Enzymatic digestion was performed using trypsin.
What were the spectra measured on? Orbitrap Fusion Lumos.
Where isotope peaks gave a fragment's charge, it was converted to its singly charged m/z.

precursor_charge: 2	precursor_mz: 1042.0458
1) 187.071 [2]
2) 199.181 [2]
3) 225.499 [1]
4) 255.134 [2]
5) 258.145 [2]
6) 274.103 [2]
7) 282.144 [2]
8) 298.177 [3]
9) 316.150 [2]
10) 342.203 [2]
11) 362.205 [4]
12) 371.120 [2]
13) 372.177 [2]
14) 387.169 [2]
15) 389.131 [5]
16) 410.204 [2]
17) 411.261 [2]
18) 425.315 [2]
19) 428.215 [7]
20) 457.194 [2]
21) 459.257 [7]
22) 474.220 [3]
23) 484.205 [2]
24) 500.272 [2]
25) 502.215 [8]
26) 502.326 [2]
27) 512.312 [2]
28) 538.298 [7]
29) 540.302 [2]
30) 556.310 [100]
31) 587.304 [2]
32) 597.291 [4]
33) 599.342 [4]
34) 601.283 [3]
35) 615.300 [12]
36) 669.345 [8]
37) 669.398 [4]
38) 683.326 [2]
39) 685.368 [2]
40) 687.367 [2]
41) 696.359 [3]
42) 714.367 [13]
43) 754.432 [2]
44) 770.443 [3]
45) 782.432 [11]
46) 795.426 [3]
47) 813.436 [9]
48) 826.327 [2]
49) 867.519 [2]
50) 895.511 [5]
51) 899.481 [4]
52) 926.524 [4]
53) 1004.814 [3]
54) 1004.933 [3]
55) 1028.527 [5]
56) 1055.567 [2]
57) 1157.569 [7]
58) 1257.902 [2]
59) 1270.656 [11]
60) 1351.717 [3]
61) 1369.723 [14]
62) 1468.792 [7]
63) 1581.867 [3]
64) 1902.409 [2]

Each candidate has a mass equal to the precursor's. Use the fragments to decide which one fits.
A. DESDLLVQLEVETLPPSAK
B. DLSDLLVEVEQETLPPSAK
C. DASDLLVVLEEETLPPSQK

DASDLLVVLEEETLPPSQK, listed as C.

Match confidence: 99%
Fragment ions: {"187.07": "b2", "258.15": "y2-NH3", "274.10": "b3", "282.14": "int. PPS", "316.15": "int. SDL", "342.20": "int. DLL", "362.21": "y3", "371.12": "b4-H2O", "372.18": "int. LEE", "389.13": "b4", "410.20": "int. PPSQ", "425.32": "int. LLVV", "459.26": "y4", "474.22": "a5", "484.21": "b5-H2O", "502.22": "b5", "538.30": "y5-H2O", "556.31": "y5", "587.30": "a6", "597.29": "b6-H2O", "615.30": "b6", "669.40": "y6", "685.37": "y12++", "696.36": "b7-H2O", "714.37": "b7", "770.44": "y7", "782.43": "y14-H2O++", "795.43": "b8-H2O", "813.44": "b8", "899.48": "y8", "926.52": "b9", "1028.53": "y9", "1055.57": "b10", "1157.57": "y10", "1270.66": "y11", "1351.72": "y12-H2O", "1369.72": "y12", "1468.79": "y13", "1581.87": "y14"}